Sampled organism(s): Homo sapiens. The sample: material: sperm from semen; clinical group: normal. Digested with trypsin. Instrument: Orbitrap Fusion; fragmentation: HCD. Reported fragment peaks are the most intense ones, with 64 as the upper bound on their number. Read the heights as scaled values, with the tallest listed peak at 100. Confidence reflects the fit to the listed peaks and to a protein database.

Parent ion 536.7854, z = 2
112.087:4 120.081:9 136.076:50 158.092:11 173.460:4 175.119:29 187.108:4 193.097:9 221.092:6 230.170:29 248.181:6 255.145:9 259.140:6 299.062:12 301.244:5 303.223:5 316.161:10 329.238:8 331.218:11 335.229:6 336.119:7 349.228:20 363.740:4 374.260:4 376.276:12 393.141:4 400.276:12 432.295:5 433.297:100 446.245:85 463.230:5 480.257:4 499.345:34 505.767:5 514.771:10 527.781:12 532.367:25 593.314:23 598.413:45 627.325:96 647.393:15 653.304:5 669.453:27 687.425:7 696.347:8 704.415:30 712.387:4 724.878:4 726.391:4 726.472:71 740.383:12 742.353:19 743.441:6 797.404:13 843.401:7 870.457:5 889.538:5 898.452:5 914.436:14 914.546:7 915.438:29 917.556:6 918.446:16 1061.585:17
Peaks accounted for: y1 +R (175.119); y4 +FGT (480.257); y5 +F (627.325); y6 +N(+0.98) (742.353); b1 +(+229.16)-T (331.218); b2 +N(+0.98) (446.245); b3 +F (593.314); b4 +F (740.383); b5 +G (797.404); b6 +T (898.452); y1-17 (158.092); y2-17 (259.140); y3-17 (316.161); y4-17 (463.230); a1 (303.223); a4 (712.387); a6 (870.457); prec-18^2 (527.781); imm(R-17) (112.087); imm(F) (120.081); whole tag (230.170)
Best hit: (+229.16)-TN(+0.98)FFGTR
Confidence in the match: 99%
Modifications: a TMT 6/10/11-plex tag on the N-terminus and deamidation on N2 | Chemical formula: C46[13C]4H74N11[15N]O14 | Monoisotopic mass: 1071.5552 Da | Residues whose order the peaks leave open: none